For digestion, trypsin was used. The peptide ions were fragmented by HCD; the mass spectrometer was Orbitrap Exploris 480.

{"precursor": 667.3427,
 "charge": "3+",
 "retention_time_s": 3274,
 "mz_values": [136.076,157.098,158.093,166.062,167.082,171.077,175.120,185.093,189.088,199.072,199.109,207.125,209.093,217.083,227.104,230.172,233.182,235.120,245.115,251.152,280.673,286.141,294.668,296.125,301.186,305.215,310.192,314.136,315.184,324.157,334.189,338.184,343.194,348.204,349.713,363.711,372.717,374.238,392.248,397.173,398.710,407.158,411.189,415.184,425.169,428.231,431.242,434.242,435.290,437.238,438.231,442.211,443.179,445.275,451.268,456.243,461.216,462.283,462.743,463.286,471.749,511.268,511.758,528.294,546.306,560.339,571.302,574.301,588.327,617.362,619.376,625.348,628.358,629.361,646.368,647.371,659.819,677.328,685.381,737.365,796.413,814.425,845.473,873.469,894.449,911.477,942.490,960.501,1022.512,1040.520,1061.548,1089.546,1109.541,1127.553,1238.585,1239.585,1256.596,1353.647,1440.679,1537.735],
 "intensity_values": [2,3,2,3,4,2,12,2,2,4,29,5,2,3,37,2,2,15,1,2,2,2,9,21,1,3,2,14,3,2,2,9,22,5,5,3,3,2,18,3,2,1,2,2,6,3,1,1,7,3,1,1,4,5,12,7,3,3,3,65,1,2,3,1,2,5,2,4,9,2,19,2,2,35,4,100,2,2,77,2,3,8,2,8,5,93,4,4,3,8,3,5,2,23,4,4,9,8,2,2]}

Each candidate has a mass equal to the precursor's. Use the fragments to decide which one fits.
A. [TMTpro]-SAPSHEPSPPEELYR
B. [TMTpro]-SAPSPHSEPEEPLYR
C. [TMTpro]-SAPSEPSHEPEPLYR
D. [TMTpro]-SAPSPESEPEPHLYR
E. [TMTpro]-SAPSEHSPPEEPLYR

D, sequence [TMTpro]-SAPSPESEPEPHLYR. Matches among the b and y ions: 11 for A, 12 for B, 15 for C, 24 for D and 11 for E.

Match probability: 99%
Fragment assignments: 175.120 is y1 +R | 338.184 is y2 +Y | 451.268 is y3 +L | 588.327 is y4 +H | 294.668 is y4++ | 685.381 is y5 +P | 343.194 is y5++ | 814.425 is y6 +E | 911.477 is y7 +P | 456.243 is y7++ | 1040.520 is y8 +E | 1127.553 is y9 +S | 1256.596 is y10 +E | 1353.647 is y11 +P | 677.328 is y11++ | 1440.679 is y12 +S | 1537.735 is y13 +P | 392.248 is b1 +[TMTpro]-S | 463.286 is b2 +A | 560.339 is b3 +P | 647.371 is b4 +S | 873.469 is b6 +PE | 960.501 is b7 +S | 1089.546 is b8 +E | 158.093 is y1-NH3 | 434.242 is y3-NH3 | 571.302 is y4-NH3 | 796.413 is y6-H2O | 398.710 is y6-H2O++ | 894.449 is y7-NH3 | 1022.512 is y8-H2O | 511.758 is y8-H2O++ | 1109.541 is y9-H2O | 1238.585 is y10-H2O | 445.275 is b2-H2O | 629.361 is b4-H2O | 942.490 is b7-H2O | 435.290 is a2 | 619.376 is a4 | 845.473 is a6 | 1061.548 is a8 | 157.098 is internal-PS-CO | 167.082 is internal-PS-H2O | 185.093 is internal-PS | 189.088 is internal-ES-CO | 199.072 is internal-ES-H2O | 199.109 is internal-PE-CO | 207.125 is internal-PH-CO | 209.093 is internal-PE-H2O | 217.083 is internal-ES | 227.104 is internal-PE | 235.120 is internal-PH | 251.152 is internal-HL | 296.125 is internal-SPE-H2O | 314.136 is internal-SPE | 324.157 is internal-PEP | 348.204 is internal-PHL | 411.189 is internal-PSPE | 443.179 is internal-PESE | 461.216 is internal-PEPH | 511.268 is internal-PHLY | 574.301 is internal-PEPHL | 737.365 is internal-PEPHLY | 136.076 is immonium Y | 305.215 is intact tag | 1239.585 is y10-H2O isotope